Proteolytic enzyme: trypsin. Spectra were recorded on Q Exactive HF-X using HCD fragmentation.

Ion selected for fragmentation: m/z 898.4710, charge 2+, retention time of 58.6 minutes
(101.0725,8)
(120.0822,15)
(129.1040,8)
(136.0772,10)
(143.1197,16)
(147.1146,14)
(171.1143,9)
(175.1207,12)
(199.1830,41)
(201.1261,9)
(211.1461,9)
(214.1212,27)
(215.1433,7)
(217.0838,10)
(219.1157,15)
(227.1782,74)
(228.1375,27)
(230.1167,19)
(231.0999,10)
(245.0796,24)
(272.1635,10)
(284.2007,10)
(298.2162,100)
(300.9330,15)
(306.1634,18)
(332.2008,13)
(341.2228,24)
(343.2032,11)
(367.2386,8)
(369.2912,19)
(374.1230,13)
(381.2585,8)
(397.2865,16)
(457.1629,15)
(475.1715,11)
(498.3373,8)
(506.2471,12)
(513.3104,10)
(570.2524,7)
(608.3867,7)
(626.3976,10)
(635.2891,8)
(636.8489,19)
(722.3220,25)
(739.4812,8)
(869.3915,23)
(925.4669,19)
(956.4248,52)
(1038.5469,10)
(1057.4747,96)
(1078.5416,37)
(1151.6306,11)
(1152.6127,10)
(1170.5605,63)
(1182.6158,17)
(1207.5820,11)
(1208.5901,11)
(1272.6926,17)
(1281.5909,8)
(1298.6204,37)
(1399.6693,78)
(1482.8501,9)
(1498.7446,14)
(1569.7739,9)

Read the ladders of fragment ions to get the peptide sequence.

Precursor m/z 898.4710 at 2+ works out to 1794.927 Da neutral mass.

From the C-terminus, the y series, with water plus one proton (19.018) as its origin:
y1 175.1207: +156.1029 = R
y2 306.1634: +131.0427 = M
y4 506.2471: +200.0837 = a mass that would fit A + E
y5 635.2891: +129.0420 = E
y6 722.3220: +87.0329 = S
y7 869.3915: +147.0695 = F
y8 956.4248: +87.0333 = S
y9 1057.4747: +101.0499 = T
y10 1170.5605: +113.0858 = L/I
y11 1298.6204: +128.0599 = Q
y12 1399.6693: +101.0489 = T
y13 1498.7446: +99.0753 = V
y14 1569.7739: +71.0293 = A
The whole peptide (MH+) lies 226.16 above the last y ion, matching a mass that would fit L/I + L/I

b ions read from the N-terminal end; the starting point is a proton (1.007):
b2 227.1782: +226.1709 = a mass that would fit L/I + L/I
b3 298.2162: +71.0380 = A
b4 397.2865: +99.0703 = V
b5 498.3373: +101.0508 = T
b6 626.3976: +128.0603 = Q
b7 739.4812: +113.0836 = L/I

Putting the steps together: [gap 226.1709]AVTQLTSFSE[gap 200.0837]MR. This is not a full sequence. I and L are not distinguished.

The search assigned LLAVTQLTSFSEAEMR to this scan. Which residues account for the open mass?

226.1709 = LL (calculated 226.168)
200.0837 = AE (calculated 200.080)
The peptide's calculated mass is 1794.919 Da.

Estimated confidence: 90%
Assignments: y_1 175.1207, y_2 306.1634, y_4 506.2471, y_5 635.2891, y_6 722.3220, y_7 869.3915, y_8 956.4248, y_9 1057.4747, y_10 1170.5605, y_11 1298.6204, y_12 1399.6693, y_13 1498.7446, y_14 1569.7739, b_2 227.1782, b_3 298.2162, b_4 397.2865, b_5 498.3373, b_6 626.3976, b_7 739.4812, y_11-NH3 1281.5909, b_6-H2O 608.3867, b_12-H2O 1272.6926, a_2 199.1830, a_4 369.2912, int. AV-CO 143.1197, int. AV 171.1143, int. VT 201.1261, int. LT 215.1433, int. SE 217.0838, int. TQ 230.1167, int. AVT 272.1635, int. LAV 284.2007, int. TQL 343.2032, imm Q 101.0725, imm F 120.0822